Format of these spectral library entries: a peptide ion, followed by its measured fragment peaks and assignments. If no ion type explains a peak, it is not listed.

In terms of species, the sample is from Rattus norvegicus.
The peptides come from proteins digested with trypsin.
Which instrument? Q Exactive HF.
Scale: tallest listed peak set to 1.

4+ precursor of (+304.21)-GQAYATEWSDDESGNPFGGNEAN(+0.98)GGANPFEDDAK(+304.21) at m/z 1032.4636
2212.012 <0.13> (y19),
2142.925 <0.06> (b17-NH3),
1610.763 <0.06> (y13),
1539.726 <0.10> (y12),
1528.689 <0.06> (b11),
1424.697 <0.09> (y11),
1413.662 <0.07> (b10),
1298.635 <0.10> (b9),
1211.603 <0.28> (b8),
1183.608 <0.07> (a8),
1125.575 <1.00> (y7),
1028.522 <0.14> (y6),
1025.523 <0.77> (b7),
1007.512 <0.21> (b7-H2O),
896.480 <0.30> (b6),
881.454 <0.37> (y5),
878.469 <0.17> (b6-H2O),
863.444 <0.10> (y5-H2O),
795.432 <0.49> (b5),
752.411 <0.43> (y4),
724.396 <0.45> (b4),
696.400 <0.07> (a4),
637.385 <0.24> (y3),
604.224 <0.08> (int. PFEDD),
602.258 <0.09> (int. PFGGNE),
561.332 <0.30> (b3),
522.357 <0.33> (y2),
490.294 <0.11> (b2),
489.198 <0.06> (int. PFED),
451.320 <0.35> (y1),
374.171 <0.07> (int. PFE),
245.128 <0.11> (int. PF),
217.134 <0.20> (int. PF-CO),
159.092 <0.27> (immonium W),
136.076 <0.12> (immonium Y)
Posterior probability: 95%

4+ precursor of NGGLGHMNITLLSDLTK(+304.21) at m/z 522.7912
1108.557 <0.19> (b11),
995.471 <0.17> (b10),
977.461 <0.13> (b10-H2O),
894.424 <0.23> (b9),
877.400 <0.08> (b9-NH3),
866.430 <0.11> (a9),
849.500 <0.18> (y5-H2O),
781.340 <0.25> (b8),
764.313 <0.09> (b8-NH3),
762.470 <0.09> (y4-H2O),
667.298 <0.09> (b7),
665.453 <0.06> (y3),
647.444 <0.09> (y3-H2O),
552.368 <0.96> (y2),
534.358 <0.06> (y2-H2O),
489.235 <0.08> (b10-H2O++),
451.320 <1.00> (y1),
305.215 <0.12> (tag ion),
229.093 <0.06> (b3),
215.139 <0.10> (int. IT),
201.123 <0.09> (int. LS),
187.144 <0.12> (int. IT-CO),
172.072 <0.09> (b2),
110.071 <0.20> (immonium H)
Posterior probability: 99%

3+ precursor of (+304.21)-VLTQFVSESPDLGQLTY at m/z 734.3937
1295.715 <0.10> (b9),
1208.687 <0.06> (b8),
1190.673 <0.06> (b8-H2O),
1079.645 <0.08> (b7),
992.610 <0.22> (b6),
893.542 <0.62> (b5),
865.546 <0.09> (a5),
746.474 <1.00> (b4),
728.463 <0.26> (b4-H2O),
718.479 <0.06> (a4),
618.414 <0.24> (b3),
600.404 <0.30> (b3-H2O),
517.367 <0.30> (b2),
511.251 <0.11> (int. PDLGQ),
404.283 <0.23> (b1),
400.219 <0.08> (int. GQLT),
326.171 <0.09> (int. PDL),
305.214 <0.07> (tag ion),
300.119 <0.08> (int. SPD),
299.171 <0.07> (int. LGQ),
283.129 <0.18> (y2),
217.082 <0.06> (int. SE),
213.087 <0.14> (int. PD),
186.087 <0.06> (int. GQ),
182.081 <0.15> (y1),
136.076 <0.12> (immonium Y),
120.081 <0.85> (immonium F)
Posterior probability: 99%

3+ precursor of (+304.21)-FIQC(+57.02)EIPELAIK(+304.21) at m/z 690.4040
1321.679 <0.03> (b8),
1095.583 <0.45> (b6),
1067.588 <0.10> (a6),
982.498 <1.00> (b5),
974.620 <0.59> (y6),
954.504 <0.17> (a5),
877.568 <0.08> (y5),
853.456 <0.27> (b4),
825.460 <0.05> (a4),
748.525 <0.27> (y4),
693.425 <0.61> (b3),
665.430 <0.03> (a3),
635.441 <0.47> (y3),
565.367 <0.47> (b2),
564.404 <0.51> (y2),
537.372 <0.03> (a2),
524.307 <0.02> (int. PELAI),
452.283 <0.32> (b1),
451.320 <0.66> (y1),
424.288 <0.04> (a1),
411.224 <0.15> (int. PELA),
340.187 <0.25> (int. EIP),
305.214 <0.06> (tag ion),
290.081 <0.11> (int. C(+57.02)E),
272.070 <0.02> (int. C(+57.02)E-H2O),
262.086 <0.03> (int. C(+57.02)E-CO),
227.103 <0.45> (int. PE),
199.108 <0.17> (int. PE-CO)
Posterior probability: 99%